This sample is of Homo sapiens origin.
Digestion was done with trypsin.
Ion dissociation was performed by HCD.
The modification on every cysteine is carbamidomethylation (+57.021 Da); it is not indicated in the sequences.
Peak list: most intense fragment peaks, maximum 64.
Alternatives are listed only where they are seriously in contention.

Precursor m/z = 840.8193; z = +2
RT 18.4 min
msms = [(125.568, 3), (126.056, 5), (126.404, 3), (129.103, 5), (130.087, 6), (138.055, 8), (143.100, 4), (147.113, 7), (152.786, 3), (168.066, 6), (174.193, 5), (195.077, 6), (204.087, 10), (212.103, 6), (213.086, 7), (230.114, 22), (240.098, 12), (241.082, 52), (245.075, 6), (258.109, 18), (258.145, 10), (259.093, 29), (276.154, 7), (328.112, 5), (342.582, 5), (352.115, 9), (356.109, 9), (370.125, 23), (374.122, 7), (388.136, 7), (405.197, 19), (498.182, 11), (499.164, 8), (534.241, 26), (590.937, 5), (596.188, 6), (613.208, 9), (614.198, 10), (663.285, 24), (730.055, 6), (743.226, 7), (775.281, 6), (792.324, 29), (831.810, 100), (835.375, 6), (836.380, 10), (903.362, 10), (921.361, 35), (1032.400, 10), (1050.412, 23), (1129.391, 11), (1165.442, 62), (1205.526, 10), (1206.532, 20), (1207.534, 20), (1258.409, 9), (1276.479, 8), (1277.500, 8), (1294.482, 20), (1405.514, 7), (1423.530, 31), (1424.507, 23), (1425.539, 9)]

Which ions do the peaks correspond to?
147.113 → y1 +K
276.154 → y2 +E
405.197 → y3 +E
534.241 → y4 +E
663.285 → y5 +E
792.324 → y6 +E
921.361 → y7 +E
1050.412 → y8 +E
1165.442 → y9 +D
1294.482 → y10 +E
1423.530 → y11 +E
258.109 → b2 +QE
129.103 → y1-H2O
130.087 → y1-NH3
258.145 → y2-H2O
903.362 → y7-H2O
1032.400 → y8-H2O
1276.479 → y10-H2O
1405.514 → y11-H2O
240.098 → b2-H2O
241.082 → b2-NH3
370.125 → b3-NH3
498.182 → b4-H2O
499.164 → b4-NH3
613.208 → b5-H2O
614.198 → b5-NH3
743.226 → b6-NH3
1129.391 → b9-H2O
1258.409 → b10-H2O
230.114 → a2
831.810 → prec-H2O 2+
245.075 → int ED
259.093 → int EE
356.109 → int EED-H2O
374.122 → int EED
388.136 → int EEE

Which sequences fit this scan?
QEEEDEEEEEEEK
Match probability: 99%